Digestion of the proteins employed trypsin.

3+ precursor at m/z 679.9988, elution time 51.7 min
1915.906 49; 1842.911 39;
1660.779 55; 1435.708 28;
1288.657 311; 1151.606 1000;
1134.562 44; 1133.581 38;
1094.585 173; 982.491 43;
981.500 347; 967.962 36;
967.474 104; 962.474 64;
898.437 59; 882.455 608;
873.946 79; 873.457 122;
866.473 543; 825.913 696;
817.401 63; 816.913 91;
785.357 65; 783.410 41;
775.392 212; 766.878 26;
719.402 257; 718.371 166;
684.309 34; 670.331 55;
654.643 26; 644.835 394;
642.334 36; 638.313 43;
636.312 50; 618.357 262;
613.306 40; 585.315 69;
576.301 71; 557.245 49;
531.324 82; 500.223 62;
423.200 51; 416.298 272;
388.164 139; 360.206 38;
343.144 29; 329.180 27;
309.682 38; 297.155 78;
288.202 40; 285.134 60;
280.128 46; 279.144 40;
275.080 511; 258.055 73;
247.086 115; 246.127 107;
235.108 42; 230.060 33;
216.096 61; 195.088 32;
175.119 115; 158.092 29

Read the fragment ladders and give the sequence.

The 3+ precursor at m/z 679.9988 corresponds to a neutral mass of 2036.975 Da.

The y-ion series, read from the C-terminus, with a start of 19.018 (water plus a proton):
y1 175.119: +156.101 = R
y2 288.202: +113.083 = L/I
y3 416.298: +128.096 = K
y4 531.324: +115.026 = D
y5 618.357: +87.033 = S
y6 719.402: +101.045 = T
y7 866.473: +147.071 = F
y8 981.500: +115.027 = D
y9 1094.585: +113.085 = L/I
y10 1151.606: +57.021 = G
y11 1288.657: +137.051 = H
Last y ion to MH+: 749.32 = a gap, not read here

In the b series, reading runs from the N-terminus and begins at a proton (1.007):
b2 275.080: +274.073 = a mass that would fit C(+57.02) + N
b3 388.164: +113.084 = L/I

Between the cleavages of b 388.164 and y 1288.657, by the precursor mass: 362.17 = a gap, not read here

From these steps alone: <gap 274.073>L<gap 362.17>HGLDFTSDKLR. L = Leu or Ile.

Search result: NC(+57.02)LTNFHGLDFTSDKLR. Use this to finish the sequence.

274.073 Da is NC(+57.02), whose residues add up to 274.074.
362.17 Da is TNF, whose residues add up to 362.159.
Its calculated mass is 2036.974 Da, and the precursor gives 2036.975.

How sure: very strong
Fragment annotation: 158.09: y1-NH3, 175.12: y1, 195.09: int(HG), 216.10: int(TN), 247.09: a2, 258.06: b2-NH3, 275.08: b2, 285.13: int(FH), 288.20: y2, 309.68: y5++, 329.18: int(LTN), 360.21: y6++, 388.16: b3, 416.30: y3, 423.20: int(HGLD), 500.22: int(TNFH), 531.32: y4, 576.30: y10++, 618.36: y5, 644.84: y11++, 718.37: y12++, 719.40: y6, 766.88: y13-NH3++, 775.39: y13++, 816.91: y14-H2O++, 817.40: y14-NH3++, 825.91: y14++, 866.47: y7, 873.46: y15-H2O++, 873.95: y15-NH3++, 882.46: y15++, 962.47: y16++, 981.50: y8, 1094.59: y9, 1151.61: y10, 1288.66: y11